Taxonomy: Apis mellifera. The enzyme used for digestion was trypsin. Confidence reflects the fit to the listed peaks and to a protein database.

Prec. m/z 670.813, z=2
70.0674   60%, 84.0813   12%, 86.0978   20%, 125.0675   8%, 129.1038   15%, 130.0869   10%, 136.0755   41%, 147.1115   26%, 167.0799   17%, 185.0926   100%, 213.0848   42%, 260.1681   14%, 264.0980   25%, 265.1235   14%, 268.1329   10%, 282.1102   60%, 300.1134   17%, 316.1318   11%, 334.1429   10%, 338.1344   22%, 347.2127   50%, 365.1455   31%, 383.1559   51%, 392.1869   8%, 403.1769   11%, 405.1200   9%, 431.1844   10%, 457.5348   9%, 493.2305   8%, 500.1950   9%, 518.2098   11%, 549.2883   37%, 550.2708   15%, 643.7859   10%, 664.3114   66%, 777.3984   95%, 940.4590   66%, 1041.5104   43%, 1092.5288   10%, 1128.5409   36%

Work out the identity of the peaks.
147.1115 -> y1 +K | 549.2883 -> y5 | 664.3114 -> y6 +D | 777.3984 -> y7 +L | 940.4590 -> y8 +Y | 1041.5104 -> y9 +T | 1128.5409 -> y10 +S | 213.0848 -> b2 +DP | 300.1134 -> b3 +S | 129.1038 -> y1-18 | 130.0869 -> y1-17 | 282.1102 -> b3-18 | 383.1559 -> b4-18 | 185.0926 -> a2 | 392.1869 -> internal YLD | 403.1769 -> internal SDSL | 405.1200 -> internal DSDS | 493.2305 -> internal TYLD | 70.0674 -> imm P | 84.0813 -> imm K-17 | 86.0978 -> imm L/I | 136.0755 -> imm Y

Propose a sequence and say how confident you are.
{"DPSTYLDSDSLK": "99%"}